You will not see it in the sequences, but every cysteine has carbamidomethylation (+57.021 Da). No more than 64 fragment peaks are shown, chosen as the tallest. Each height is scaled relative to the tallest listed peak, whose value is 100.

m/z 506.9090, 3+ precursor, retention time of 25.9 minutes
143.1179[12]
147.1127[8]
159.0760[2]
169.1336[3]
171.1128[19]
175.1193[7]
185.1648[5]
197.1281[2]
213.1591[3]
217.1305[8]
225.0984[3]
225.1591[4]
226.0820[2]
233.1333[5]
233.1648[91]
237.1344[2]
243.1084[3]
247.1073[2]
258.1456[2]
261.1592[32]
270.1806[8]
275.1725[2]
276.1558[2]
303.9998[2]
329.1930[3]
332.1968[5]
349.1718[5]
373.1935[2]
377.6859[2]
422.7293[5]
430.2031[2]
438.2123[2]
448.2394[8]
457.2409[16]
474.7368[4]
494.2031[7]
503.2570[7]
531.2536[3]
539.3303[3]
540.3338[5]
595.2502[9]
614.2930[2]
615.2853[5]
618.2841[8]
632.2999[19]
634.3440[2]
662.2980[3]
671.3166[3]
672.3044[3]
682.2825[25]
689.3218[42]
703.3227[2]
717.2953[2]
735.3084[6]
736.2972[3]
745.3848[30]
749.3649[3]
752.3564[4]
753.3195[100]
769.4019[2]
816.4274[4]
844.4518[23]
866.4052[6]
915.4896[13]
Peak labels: [(147.11, "y1"), (349.17, "y3"), (448.24, "y4"), (634.34, "y6"), (671.32, "y13-CH4SO++"), (703.32, "y13++"), (749.36, "y7")]
Assignment: ISHVM[+15.9949]GEDSVVSDK, 90%
Elemental formula: C62H103N17O25S | Calculated mass: 1517.7032 Da | Cleavages seen: 6 of 13 | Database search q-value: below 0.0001 | Protein: Wings apart-like protein homolog (WAPL, E1BGC3) | Order taken from the database: S2-E7, S9-V10, S12-D13
Likely interfering peptide: FIASTGM[+15.9949]DR (2+, m/z 507.24): y1 175.12, b2 261.16, b3 332.20, y4 494.20, y5 595.25, y6 682.28, y7 753.32, y8 866.41

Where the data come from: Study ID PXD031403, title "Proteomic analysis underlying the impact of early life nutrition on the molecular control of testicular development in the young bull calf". The sample material stems from Bos taurus. Digestion protease: trypsin. For these measurements the instrument was Q Exactive and fragmentation was done by HCD.